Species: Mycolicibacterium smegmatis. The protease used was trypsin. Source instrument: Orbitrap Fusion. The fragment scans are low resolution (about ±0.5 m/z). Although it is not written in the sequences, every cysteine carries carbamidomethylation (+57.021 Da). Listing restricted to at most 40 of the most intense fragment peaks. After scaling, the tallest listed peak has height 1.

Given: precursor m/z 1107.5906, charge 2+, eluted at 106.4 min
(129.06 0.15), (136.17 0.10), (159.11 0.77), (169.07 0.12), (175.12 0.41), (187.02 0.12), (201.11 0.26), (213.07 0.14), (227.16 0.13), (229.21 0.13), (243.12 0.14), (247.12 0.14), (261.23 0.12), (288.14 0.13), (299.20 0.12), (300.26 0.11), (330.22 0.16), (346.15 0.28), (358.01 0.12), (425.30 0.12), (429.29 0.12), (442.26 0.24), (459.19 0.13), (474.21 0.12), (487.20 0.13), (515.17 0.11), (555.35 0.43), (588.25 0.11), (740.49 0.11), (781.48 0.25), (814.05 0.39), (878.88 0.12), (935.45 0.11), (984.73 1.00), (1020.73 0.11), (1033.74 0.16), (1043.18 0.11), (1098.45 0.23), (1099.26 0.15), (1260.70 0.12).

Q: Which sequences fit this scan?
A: MDVLEYWNIIRPELPGLR
Confidence in the match: 0.99

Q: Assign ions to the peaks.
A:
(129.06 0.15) none, (136.17 0.10) imm. Y, (159.11 0.77) imm. W, (169.07 0.12) none, (175.12 0.41) y1, (187.02 0.12) none, (201.11 0.26) none, (213.07 0.14) none, (227.16 0.13) none, (229.21 0.13) b2-H2O, (243.12 0.14) none, (247.12 0.14) b2, (261.23 0.12) none, (288.14 0.13) y2, (299.20 0.12) none, (300.26 0.11) none, (330.22 0.16) none, (346.15 0.28) b3, (358.01 0.12) none, (425.30 0.12) y4-NH3, (429.29 0.12) none, (442.26 0.24) y4, (459.19 0.13) b4, (474.21 0.12) none, (487.20 0.13) none, (515.17 0.11) none, (555.35 0.43) y5, (588.25 0.11) b5, (740.49 0.11) none, (781.48 0.25) y7, (814.05 0.39) y13++, (878.88 0.12) none, (935.45 0.11) b15++ or y15++, (984.73 1.00) y16++, (1020.73 0.11) b17++, (1033.74 0.16) none, (1043.18 0.11) none, (1098.45 0.23) p-H2O++, (1099.26 0.15) none, (1260.70 0.12) y11-NH3.

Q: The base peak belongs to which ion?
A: At m/z 984.73: y16++, corresponding to the last 16 residues (VLEYWNIIRPELPGLR), charge 2+.

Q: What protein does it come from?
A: 5,10-methylenetetrahydrofolate reductase (MSMEG_6596, A0R6M0), residues 70 to 87; the same sequence is also encoded elsewhere (other genes: 1).

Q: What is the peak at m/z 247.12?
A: Ion: b2. m/z: 247.12. Corresponds to the first 2 residues (MD), charge 1+.

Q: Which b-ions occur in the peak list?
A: b2, b3, b4, b5 and b17.